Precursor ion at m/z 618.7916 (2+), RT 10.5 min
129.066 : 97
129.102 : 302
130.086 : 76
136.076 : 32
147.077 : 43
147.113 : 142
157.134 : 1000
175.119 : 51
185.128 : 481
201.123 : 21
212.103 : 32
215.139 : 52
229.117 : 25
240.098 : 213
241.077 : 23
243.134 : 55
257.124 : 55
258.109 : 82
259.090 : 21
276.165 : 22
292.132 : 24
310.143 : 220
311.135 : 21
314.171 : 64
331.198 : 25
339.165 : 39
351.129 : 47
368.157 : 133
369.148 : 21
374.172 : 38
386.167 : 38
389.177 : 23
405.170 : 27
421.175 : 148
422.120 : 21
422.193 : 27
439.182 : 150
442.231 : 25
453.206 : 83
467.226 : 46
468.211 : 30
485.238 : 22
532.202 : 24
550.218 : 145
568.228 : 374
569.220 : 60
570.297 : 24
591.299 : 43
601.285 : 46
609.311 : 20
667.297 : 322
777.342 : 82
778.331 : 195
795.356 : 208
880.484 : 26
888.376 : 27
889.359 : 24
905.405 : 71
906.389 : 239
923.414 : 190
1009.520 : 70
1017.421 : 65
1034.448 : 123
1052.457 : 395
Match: ALEQQVEEM(+31.99)K
Probability correct: 90%
Other possibilities: n/a
Modifications: dioxidation on M9
Chemical formula: C50H85N13O21S
Theoretical neutral mass: 1235.5704 Da
Matched intensity: 85%
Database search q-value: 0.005
Residues whose order the peaks leave open: A1-L2
Matched peaks:
mz,ion
147.113,y1+
310.143,y2+
439.182,y3+
568.228,y4+
667.297,y5+
795.356,y6+
923.414,y7+
1052.457,y8+
185.128,b2+
314.171,b3+
442.231,b4+
129.102,y1-H2O+
130.086,y1-NH3+
292.132,y2-H2O+
421.175,y3-H2O+
550.218,y4-H2O+
777.342,y6-H2O+
778.331,y6-NH3+
389.177,y6-H2O++
905.405,y7-H2O+
906.389,y7-NH3+
453.206,y7-H2O++
1034.448,y8-H2O+
157.134,a2+
201.123,int(VE-CO)
215.139,int(LE-CO)
229.117,int(VE)
240.098,int(EQ-H2O)
243.134,int(LE)
257.124,int(QQ)
258.109,int(EQ)
259.090,int(EE)
368.157,int(EQQ-H2O)
386.167,int(EQQ)
422.120,int(EEM(+31.99))
485.238,int(EQQV)

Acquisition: Proteolytic enzyme: trypsin. Dissociation method: HCD.